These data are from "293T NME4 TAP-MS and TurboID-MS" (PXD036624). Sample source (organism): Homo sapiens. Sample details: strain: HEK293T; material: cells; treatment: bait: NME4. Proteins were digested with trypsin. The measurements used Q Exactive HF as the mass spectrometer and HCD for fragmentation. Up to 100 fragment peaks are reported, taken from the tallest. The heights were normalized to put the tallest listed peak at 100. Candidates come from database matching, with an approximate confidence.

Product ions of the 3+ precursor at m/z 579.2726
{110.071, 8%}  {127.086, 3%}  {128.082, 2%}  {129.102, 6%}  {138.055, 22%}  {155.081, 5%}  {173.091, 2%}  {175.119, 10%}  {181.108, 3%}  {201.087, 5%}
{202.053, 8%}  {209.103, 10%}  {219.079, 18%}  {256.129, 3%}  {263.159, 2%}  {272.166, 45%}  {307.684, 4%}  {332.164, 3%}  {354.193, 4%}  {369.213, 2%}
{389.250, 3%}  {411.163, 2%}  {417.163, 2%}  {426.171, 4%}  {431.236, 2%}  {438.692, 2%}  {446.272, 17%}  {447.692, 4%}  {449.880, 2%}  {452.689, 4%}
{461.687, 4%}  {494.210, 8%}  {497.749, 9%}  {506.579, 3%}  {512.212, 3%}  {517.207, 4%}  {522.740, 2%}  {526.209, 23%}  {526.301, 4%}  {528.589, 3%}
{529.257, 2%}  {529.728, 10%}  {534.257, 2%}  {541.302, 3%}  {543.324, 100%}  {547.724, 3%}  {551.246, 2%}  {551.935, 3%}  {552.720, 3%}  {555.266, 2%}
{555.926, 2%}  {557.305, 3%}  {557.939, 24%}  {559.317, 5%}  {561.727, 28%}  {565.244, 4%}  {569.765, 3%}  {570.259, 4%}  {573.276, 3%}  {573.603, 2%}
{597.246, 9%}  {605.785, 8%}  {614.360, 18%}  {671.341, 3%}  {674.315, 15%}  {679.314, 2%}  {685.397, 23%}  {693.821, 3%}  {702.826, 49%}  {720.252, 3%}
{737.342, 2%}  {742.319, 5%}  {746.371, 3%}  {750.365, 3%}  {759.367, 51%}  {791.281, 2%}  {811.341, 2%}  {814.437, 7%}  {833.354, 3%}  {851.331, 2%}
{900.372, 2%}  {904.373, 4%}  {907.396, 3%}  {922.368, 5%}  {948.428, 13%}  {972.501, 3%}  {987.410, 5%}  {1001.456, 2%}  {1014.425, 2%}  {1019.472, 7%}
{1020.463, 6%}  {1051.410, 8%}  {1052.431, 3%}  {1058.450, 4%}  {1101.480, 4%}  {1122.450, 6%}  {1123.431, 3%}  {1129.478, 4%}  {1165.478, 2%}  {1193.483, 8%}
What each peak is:
m/z 110.071: imm H
m/z 155.081: b2-CH4SO
m/z 173.091: internal AE-CO
m/z 175.119: y1
m/z 201.087: internal AE
m/z 219.079: b2
m/z 256.129: internal PGT
m/z 263.159: y5-H2O++
m/z 272.166: y5++
m/z 307.684: y6++
m/z 332.164: b3
m/z 369.213: internal PGTI
m/z 389.250: y3
m/z 417.163: b8-H2O++
m/z 426.171: b8++
m/z 446.272: y4
m/z 461.687: b9++
m/z 506.579: y15+++
m/z 517.207: b10-H2O++
m/z 526.209: b10++
m/z 526.301: y5-NH3
m/z 543.324: y5
m/z 552.720: b11-H2O++
m/z 555.266: y11++
m/z 557.939: precursor-CH4SO+++
m/z 561.727: b11++
m/z 597.246: b12++
m/z 605.785: y12++
m/z 614.360: y6
m/z 674.315: y13++
m/z 685.397: y7
m/z 693.821: y14-H2O++
m/z 702.826: y14++
m/z 750.365: y15-H2O++
m/z 759.367: y15++
m/z 814.437: y8
m/z 851.331: b8
m/z 922.368: b9
m/z 972.501: y10
m/z 987.410: b10-CH4SO
m/z 1051.410: b10
m/z 1058.450: b11-CH4SO
m/z 1122.450: b11
m/z 1193.483: b12
Matches:
#1 AM(ox)IGHTDSAEAAPGTIR + a sodium ion in place of a proton (+21.982 Da) (site open) (0.90)
Protein's organism: Homo sapiens | Observed mass: 1734.796 Da